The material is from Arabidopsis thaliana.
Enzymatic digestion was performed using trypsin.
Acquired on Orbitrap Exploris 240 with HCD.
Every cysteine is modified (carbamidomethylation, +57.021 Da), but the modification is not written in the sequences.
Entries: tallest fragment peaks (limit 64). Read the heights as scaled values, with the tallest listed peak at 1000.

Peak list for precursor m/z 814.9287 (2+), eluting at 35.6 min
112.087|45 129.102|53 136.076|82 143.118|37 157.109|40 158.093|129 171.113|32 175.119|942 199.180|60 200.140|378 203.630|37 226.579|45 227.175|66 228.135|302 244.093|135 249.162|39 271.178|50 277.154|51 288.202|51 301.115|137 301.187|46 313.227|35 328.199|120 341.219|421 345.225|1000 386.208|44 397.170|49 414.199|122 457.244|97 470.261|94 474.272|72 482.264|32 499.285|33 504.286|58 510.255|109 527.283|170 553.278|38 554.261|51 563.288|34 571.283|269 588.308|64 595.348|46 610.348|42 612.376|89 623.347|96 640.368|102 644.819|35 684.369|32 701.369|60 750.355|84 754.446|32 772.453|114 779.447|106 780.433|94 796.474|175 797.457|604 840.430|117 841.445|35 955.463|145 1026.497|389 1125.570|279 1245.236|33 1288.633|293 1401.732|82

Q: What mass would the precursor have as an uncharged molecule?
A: A neutral mass of 1627.843 Da follows from (m/z − 1.00728) × 2.

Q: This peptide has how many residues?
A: 14 residues.

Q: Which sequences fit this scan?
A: NLLYVADTENHALR
Probability: 99%

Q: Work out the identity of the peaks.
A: y1+ = 175.119, b3+ = 341.219, y9+ = 1026.497, a2+ = 200.140, b2+ = 228.135, y11+ = 1288.633, y10+ = 1125.570, y8+ = 955.463, int. EN = 244.093, y1-NH3+ = 158.093, y7+ = 840.430, y12+ = 1401.732, Imm-Y = 136.076, int. LL = 227.175, y12++ = 701.369, int. LL-CO = 199.180, b4+ = 504.286, int. LY = 277.154, y2+ = 288.202, y2-NH3+ = 271.178, Imm-R-NH3 = 112.087, y5+ = 610.348, y1-H2O+ = 157.109, int. LY-CO = 249.162, int. VA-CO = 143.118, a3+ = 313.227, y11++ = 644.819, y10++ = 563.288, int. VA = 171.113

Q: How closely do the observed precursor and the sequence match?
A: Expected m/z 814.9232; deviation +6.8 ppm.

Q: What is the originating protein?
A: Protein SUPPRESSOR OF QUENCHING 1, chloroplastic (SOQ1, Q8VZ10), residues 635 to 648; the same sequence is also encoded elsewhere (other genes: 4).

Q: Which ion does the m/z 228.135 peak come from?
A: The peak at m/z 228.135 is b2+: the first 2 residues (NL), charge 1+.